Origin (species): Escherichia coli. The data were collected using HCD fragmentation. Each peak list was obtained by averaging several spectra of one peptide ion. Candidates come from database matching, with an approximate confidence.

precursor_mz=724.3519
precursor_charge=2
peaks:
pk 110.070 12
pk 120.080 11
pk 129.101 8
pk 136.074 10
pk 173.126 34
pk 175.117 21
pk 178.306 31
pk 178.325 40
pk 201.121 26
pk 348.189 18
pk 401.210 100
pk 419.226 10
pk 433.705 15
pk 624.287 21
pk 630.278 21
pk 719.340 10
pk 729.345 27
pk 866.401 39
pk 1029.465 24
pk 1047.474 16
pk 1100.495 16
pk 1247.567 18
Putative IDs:
- TVFAYHVNDPER 99%
Mods: none
Monoisotopic mass: 1446.6892 Da
Matched intensity: 85%
Species: Escherichia coli
Order taken from the database: T1-V2, N8-D9, P10-E11
Fragment assignments:
mz,ion
175.117,y1
401.210,y3
630.278,y5
729.345,y6
866.401,y7
433.705,y7²⁺
1029.465,y8
1100.495,y9
1247.567,y10
624.287,y10²⁺
201.121,b2
348.189,b3
419.226,b4
719.340,b6
1047.474,b9
173.126,a2
110.070,immonium H
120.080,immonium F
136.074,immonium Y